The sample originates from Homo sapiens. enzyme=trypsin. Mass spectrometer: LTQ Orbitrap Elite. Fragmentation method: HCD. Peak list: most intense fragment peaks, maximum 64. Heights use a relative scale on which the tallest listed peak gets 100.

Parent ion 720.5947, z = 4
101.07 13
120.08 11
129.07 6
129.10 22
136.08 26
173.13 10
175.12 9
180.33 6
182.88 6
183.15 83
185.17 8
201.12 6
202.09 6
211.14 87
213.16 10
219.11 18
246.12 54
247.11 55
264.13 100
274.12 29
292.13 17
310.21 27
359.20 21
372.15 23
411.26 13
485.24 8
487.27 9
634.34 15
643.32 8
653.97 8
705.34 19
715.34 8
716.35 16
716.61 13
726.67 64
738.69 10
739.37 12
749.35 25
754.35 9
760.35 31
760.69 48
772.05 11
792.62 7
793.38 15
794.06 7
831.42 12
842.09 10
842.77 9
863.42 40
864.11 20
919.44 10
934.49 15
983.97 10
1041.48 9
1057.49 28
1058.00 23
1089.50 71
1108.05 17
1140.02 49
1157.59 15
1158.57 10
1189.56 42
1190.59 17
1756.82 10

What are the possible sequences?
QYPLVTPNEERNVM[Oxidation]EEGKDFQPSR (confidence 0.99)

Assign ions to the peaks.
175.12 is y1 +R | 359.20 is y3 +PS | 487.27 is y4 +Q | 634.34 is y5 +F | 749.35 is y6 +D | 934.49 is y8 +GK | 919.44 is y15++ | 983.97 is y16++ +E | 1089.50 is y18++ +PN | 726.67 is y18+++ | 1140.02 is y19++ +T | 760.35 is y19+++ | 1189.56 is y20++ +V | 793.38 is y20+++ | 863.42 is y22+++ +PL | 292.13 is b2 +QY | 274.12 is b2-H2O | 372.15 is b3-NH3 | 485.24 is b4-NH3 | 1057.49 is b18-NH3++ | 101.07 is a1 | 264.13 is a2 | 716.35 is precursor-NH3++++ | 173.13 is int VT-CO | 183.15 is int PL-CO | 185.17 is int LV-CO | 201.12 is int VT | 211.14 is int PL | 213.16 is int LV | 310.21 is int PLV | 411.26 is int PLVT | 120.08 is imm(F) | 136.08 is imm(Y) | 716.61 is precursor-NH3++++ M+1 | 760.69 is y19+++ M+1

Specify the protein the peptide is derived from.
Coatomer subunit beta' (COPB2, P35606), residues 823 to 846.

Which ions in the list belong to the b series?
b2.

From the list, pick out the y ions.
y1, y3, y4, y5, y6, y8, y15, y16, y18, y19, y20 and y22.